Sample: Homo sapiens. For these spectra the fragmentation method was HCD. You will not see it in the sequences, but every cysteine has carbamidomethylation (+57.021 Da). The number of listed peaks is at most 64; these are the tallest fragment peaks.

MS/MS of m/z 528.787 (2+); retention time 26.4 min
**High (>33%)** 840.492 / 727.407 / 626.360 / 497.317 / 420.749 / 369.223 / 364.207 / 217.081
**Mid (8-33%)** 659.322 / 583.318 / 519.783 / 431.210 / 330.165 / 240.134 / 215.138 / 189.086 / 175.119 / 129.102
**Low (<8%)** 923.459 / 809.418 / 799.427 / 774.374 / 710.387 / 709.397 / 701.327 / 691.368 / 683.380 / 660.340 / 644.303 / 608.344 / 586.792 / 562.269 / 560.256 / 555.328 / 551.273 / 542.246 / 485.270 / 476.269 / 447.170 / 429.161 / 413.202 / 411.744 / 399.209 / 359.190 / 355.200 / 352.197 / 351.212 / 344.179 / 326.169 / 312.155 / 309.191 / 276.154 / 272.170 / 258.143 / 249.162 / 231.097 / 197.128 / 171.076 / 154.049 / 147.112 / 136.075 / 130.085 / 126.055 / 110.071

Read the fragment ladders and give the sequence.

At charge 2+, a precursor m/z of 528.787 gives a neutral mass of 1055.559 Da.

The y-ion series, read from the C-terminus, with a start of 19.018 (water plus a proton):
y1 175.119: +156.101 = R
y2 272.170: +97.051 = P
y3 369.223: +97.053 = P
y4 497.317: +128.094 = K
y5 626.360: +129.043 = E
y6 727.407: +101.047 = T
y7 840.492: +113.085 = L/I
From the last y ion to the intact peptide (MH+): 216.07 = perhaps D + T, or E + S (order unknown)

Reading from the N-terminal end, the b series starts at a proton (1.007):
b2 217.081: +216.074 = perhaps D + T, or E + S (order unknown)
b3 330.165: +113.084 = L/I
b4 431.210: +101.045 = T
b5 560.256: +129.046 = E

Combined: [216.074 Da]LTEKPPR. These steps give only the mass of each gap. Each L may be isoleucine.

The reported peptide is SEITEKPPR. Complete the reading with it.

216.074: SE, 216.075 by calculation
The peptide's calculated mass is 1055.561 Da.

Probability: 0.99
Fragment matches: 727.407 (y6); 369.223 (y3); 217.081 (b2); 420.749 (y7++); 497.317 (y4); 626.360 (y5); 364.207 (y6++); 840.492 (y7); 189.086 (a2); 330.165 (b3); 175.119 (y1); 519.783 (parent-H2O++); 431.210 (b4); 215.138 (IT internal); 240.134 (EK-H2O internal); 542.246 (b5-H2O); 413.202 (b4-H2O); 485.270 (y8++); 258.143 (EK internal); 272.170 (y2); 326.169 (EIT-H2O internal); 359.190 (TEK internal); 355.200 (y6-H2O++); 197.128 (IT-H2O internal); 231.097 (TE internal); 411.744 (y7-H2O++); 709.397 (y6-H2O); 560.256 (b5); 352.197 (y3-NH3); 608.344 (y5-H2O); 351.212 (y3-H2O); 710.387 (y6-NH3); 476.269 (y8-H2O++); 249.162 (y4++); 312.155 (b3-H2O); 344.179 (EIT internal)